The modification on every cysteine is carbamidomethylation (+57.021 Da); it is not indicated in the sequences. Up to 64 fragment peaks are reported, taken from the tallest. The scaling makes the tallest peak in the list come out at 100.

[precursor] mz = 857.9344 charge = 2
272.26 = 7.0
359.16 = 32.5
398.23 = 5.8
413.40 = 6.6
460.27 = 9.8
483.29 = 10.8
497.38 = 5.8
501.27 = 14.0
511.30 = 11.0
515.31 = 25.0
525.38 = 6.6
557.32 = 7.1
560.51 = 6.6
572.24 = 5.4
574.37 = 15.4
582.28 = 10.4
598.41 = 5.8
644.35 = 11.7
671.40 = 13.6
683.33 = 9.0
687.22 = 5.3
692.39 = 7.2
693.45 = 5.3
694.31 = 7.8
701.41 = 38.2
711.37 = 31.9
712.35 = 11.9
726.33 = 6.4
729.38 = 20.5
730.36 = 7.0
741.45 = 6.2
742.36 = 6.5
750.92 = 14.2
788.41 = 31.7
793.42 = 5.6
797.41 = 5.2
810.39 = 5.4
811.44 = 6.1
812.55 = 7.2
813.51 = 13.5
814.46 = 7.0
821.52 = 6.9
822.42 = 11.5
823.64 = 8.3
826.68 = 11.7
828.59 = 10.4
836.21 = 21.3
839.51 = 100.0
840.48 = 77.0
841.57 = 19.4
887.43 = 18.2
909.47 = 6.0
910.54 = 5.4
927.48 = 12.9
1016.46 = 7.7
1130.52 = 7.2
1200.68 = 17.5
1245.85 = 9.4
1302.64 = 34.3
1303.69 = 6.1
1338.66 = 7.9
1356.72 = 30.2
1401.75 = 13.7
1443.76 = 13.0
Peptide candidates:
1) TLVVGDNEVSGEGVSPR | very high
Mods: none | Chemical formula: C71H119N21O28 | Precursor mass error: +0.5 ppm | Intensity explained: 44% | Backbone bonds with an ion: 12 of 16 | Precursor neutral mass: 1713.854 Da | Cleavage: one end was not made by the enzyme
Annotation: 272.26 -> y2, 359.16 -> y3, 413.40 -> b4, 497.38 -> y5-H2O, 515.31 -> y5, 557.32 -> a6, 644.35 -> y6, 671.40 -> a7, 683.33 -> y7-H2O, 692.39 -> y14-H2O++, 701.41 -> y7, 750.92 -> y15++, 788.41 -> y8, 810.39 -> b8-H2O, 811.44 -> b8-NH3, 828.59 -> b8, 887.43 -> y9, 909.47 -> b9-H2O, 927.48 -> b9, 1016.46 -> y10, 1130.52 -> y11, 1200.68 -> b12, 1302.64 -> y13, 1303.69 -> y13 M+1, 1338.66 -> b14-H2O, 1356.72 -> b14, 1401.75 -> y14, 1443.76 -> b15

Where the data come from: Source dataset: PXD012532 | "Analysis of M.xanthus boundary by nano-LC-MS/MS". Source species: Myxococcus xanthus DK 1622. Colony cells at interaction zone scraped from CTT agar, sonicated in PBS, reduced/alkylated, filter desalted, trypsin in-solution digest, ZipTip C18; nano-LC C18 (Reprosil) 120 min gradient, LTQ Orbitrap Velos Pro, DDA top10 CID. The protein sample was treated with trypsin for digestion. Tandem mass spectra were obtained on LTQ Orbitrap Velos by means of CID fragmentation. MS2 resolution: low (0.5 m/z tolerance).